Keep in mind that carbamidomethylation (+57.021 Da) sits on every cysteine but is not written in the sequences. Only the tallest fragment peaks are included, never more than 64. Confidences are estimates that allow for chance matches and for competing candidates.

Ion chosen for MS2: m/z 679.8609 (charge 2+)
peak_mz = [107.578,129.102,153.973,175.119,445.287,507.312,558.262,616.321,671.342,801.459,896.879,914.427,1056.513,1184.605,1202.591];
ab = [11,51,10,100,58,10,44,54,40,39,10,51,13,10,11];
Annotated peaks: {"175.119": "y1 +R", "445.287": "y4 +AAK", "801.459": "y8", "558.262": "b5", "914.427": "b9", "1056.513": "b11 +AA", "1184.605": "b12 +K", "671.342": "parent-NH3++"}
Peptide matches:
- RQASDGIADAAKR (probable, 90%)
Formula: C54H95N21O20; Error: +0.8 ppm; Explained intensity: 69%; Bond coverage: 4 of 12; Protein match: Small ribosomal subunit protein uS2 (rpsB, A0A1I7NFZ0)

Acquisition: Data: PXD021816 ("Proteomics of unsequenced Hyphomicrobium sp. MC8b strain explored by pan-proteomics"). The sample was sourced from Hyphomicrobium sp. MC8b. Sample conditions: strain: MC8b; material: cells; medium: mineral minimal medium; time: exponential phase; genome: PRJEB40967. Proteins were digested with trypsin. The instrument used was Q Exactive HF.